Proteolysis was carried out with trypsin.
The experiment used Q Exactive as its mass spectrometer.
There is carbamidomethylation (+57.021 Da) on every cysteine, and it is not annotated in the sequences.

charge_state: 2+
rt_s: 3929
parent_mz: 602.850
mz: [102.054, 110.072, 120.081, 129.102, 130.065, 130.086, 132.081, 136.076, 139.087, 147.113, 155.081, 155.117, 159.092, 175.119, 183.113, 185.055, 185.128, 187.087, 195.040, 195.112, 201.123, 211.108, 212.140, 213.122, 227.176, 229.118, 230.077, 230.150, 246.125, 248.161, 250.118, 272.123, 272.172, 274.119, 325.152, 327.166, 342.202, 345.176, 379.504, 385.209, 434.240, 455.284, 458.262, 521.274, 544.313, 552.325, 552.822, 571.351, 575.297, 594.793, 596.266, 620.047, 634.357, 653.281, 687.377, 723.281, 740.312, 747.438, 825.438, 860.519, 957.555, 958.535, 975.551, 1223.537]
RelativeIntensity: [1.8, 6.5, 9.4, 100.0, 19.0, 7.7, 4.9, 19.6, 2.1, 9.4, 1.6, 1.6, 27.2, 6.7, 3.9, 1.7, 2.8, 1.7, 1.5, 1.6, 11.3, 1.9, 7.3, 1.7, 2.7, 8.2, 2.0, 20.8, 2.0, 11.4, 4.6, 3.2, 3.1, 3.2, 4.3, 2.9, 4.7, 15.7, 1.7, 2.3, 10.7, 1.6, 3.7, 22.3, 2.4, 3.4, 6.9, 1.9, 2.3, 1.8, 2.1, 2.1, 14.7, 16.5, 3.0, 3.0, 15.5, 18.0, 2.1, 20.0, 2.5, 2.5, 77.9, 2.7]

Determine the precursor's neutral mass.
The expression (m/z − 1.00728) × 2 evaluates to 1203.685 Da.

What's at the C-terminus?
Lysine, symbol K.

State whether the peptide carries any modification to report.
No modifications to list.

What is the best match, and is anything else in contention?
TKDILLSWTK, probability 0.99

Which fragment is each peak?
147.113 [y1+ +K]; 248.161 [y2+ +T]; 434.240 [y3+ +W]; 521.274 [y4+ +S]; 634.357 [y5+ +L]; 747.438 [y6+ +L]; 860.519 [y7+ +I]; 975.551 [y8+ +D]; 552.325 [y9++ +K]; 230.150 [b2+ +TK]; 345.176 [b3+ +D]; 458.262 [b4+ +I]; 571.351 [b5+ +L]; 957.555 [b8+ +LSW]; 129.102 [y1-H2O+]; 130.086 [y1-NH3+]; 958.535 [y8-NH3+]; 212.140 [b2-H2O+]; 213.122 [b2-NH3+]; 327.166 [b3-H2O+]; 183.113 [int LS-H2O]; 201.123 [int LS]; 227.176 [int IL]; 229.118 [int DI]; 246.125 [int SW-CO]; 274.119 [int SW]; 342.202 [int DIL]; 455.284 [int DILL]; 159.092 [W immonium]

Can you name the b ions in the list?
b2, b3, b4, b5 and b8.

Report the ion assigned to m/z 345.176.
The peak at m/z 345.176 is the ion b3+, which here means the first 3 residues (TKD), charge 1+.